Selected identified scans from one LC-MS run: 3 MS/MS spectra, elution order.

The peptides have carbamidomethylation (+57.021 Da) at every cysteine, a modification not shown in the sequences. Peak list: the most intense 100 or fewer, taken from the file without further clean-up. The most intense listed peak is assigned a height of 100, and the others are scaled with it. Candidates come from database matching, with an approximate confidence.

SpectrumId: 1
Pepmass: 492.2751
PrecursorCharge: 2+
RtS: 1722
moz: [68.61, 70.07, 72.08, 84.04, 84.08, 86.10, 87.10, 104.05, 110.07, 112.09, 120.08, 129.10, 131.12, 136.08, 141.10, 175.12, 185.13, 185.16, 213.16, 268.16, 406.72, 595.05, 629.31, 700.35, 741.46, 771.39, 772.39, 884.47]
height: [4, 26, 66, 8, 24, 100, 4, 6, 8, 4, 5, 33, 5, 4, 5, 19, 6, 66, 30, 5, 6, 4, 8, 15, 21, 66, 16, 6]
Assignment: VLAANGPWR (0.99)
Explained peaks:
86.10 imm L/I
185.16 a2
72.08 imm V
771.39 y7
213.16 b2
70.07 imm P
175.12 y1
772.39 y7 isotope
700.35 y6
629.31 y5
884.47 y8
185.13 int. LA
87.10 imm L/I isotope
112.09 imm R-NH3

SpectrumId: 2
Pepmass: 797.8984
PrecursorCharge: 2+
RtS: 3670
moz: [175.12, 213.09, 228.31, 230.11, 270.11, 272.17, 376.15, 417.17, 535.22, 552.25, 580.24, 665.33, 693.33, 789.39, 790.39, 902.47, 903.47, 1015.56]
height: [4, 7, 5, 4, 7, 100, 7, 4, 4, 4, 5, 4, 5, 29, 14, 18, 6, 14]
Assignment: FGPDYIIPSAFDPR (0.90)
Explained peaks:
272.17 y2
789.39 y7
902.47 y8
790.39 y7 isotope
1015.56 y9
376.15 int. PDY
270.11 int. GPD
213.09 int. PD
903.47 y8 isotope
693.33 b6
580.24 b5
665.33 a6
552.25 a5
417.17 b4
175.12 y1

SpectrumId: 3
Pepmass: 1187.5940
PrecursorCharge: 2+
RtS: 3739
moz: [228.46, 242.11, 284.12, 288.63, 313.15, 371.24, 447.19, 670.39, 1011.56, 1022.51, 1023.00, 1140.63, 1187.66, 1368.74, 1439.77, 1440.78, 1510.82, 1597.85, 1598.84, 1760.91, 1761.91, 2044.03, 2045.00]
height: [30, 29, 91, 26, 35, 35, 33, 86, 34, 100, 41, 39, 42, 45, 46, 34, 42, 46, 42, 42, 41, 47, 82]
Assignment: TASAPGEYSAADIEVLEGLEPVR (0.90)
Explained peaks:
1022.51 y19++
284.12 int. PGE
670.39 y6
2044.03 y19
1439.77 y13
1597.85 y15
1368.74 y12
1510.82 y14
1760.91 y16
1598.84 y15 isotope
1761.91 y16 isotope
1023.00 y19++ isotope
1140.63 y10
313.15 b4-H2O
371.24 y3
1440.78 y13 isotope
447.19 int. PGEY
242.11 b3-H2O

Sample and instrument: The sample material stems from Caulobacter vibrioides. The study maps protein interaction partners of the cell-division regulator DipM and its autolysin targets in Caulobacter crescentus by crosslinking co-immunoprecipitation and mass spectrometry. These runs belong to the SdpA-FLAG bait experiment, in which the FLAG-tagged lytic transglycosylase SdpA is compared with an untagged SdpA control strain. Sample conditions: strain: NA1000 derivative; material: cells; extract: anti-FLAG co-immunoprecipitation after formaldehyde crosslinking. Digested with trypsin. Setup: Q Exactive Plus, HCD.